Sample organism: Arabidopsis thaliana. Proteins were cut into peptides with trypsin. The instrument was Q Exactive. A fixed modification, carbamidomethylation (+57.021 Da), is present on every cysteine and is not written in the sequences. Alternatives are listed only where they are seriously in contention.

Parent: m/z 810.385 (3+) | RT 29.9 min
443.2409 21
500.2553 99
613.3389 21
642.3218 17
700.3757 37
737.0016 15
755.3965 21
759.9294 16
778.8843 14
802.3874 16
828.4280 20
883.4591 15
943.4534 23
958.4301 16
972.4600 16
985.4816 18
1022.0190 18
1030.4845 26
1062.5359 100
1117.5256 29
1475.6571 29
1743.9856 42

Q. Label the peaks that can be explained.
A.
ion	m/z
y4	443.2409
y5	500.2553
y6	613.3389
b8	642.3218
y7	700.3757
b9	755.3965
y8	828.4280
b10	883.4591
y9	943.4534
y19^2	958.4301
y10	1030.4845
y11	1117.5256
y14	1475.6571

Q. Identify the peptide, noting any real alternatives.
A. IGQAGSGALQAENDSSDQSIGPNGR
Reliability: almost certain

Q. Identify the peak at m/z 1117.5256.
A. m/z 1117.5256: y11, the last 11 residues (SSDQSIGPNGR), charge 1+.

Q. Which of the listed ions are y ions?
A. y4, y5, y6, y7, y8, y9, y10, y11, y14 and y19.

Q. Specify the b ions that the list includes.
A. b8, b9 and b10.

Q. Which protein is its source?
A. Transcription initiation factor TFIID subunit 5 (TAF5, Q6S7B0), residues 384 to 408.